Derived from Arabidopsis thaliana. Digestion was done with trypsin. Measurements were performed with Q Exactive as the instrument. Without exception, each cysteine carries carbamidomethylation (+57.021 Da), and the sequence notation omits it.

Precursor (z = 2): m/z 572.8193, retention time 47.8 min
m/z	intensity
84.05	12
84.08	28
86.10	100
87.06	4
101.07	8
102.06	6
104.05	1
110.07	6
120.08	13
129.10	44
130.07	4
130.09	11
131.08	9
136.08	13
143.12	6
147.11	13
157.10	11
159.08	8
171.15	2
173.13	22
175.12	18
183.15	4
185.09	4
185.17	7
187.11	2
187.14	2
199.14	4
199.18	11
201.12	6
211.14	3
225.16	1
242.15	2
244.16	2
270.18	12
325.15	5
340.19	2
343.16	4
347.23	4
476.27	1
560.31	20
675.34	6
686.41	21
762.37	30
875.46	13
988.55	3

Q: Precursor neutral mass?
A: From (m/z − 1.00728) × 2 we get 1143.624 Da.

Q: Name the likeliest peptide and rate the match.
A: GVLLSDGSQLR
Match probability: 0.99

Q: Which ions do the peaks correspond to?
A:
m/z 175.12: y1
m/z 560.31: y5
m/z 675.34: y6
m/z 762.37: y7
m/z 875.46: y8
m/z 988.55: y9
m/z 157.10: b2
m/z 270.18: b3
m/z 129.10: a2
m/z 173.13: LS-CO internal
m/z 201.12: LS internal
m/z 242.15: QL internal
m/z 84.05: imm(Q-NH3)
m/z 86.10: imm(L/I)
m/z 101.07: imm(Q)

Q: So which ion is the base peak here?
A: It is imm(L/I) at m/z 86.10: the immonium ion of leucine or isoleucine.

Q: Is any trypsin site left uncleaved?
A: Zero.

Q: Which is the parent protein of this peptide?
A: Delta(14)-sterol reductase (FK, Q9LDR4), residues 41 to 51; it is shared, with other genes numbering 1.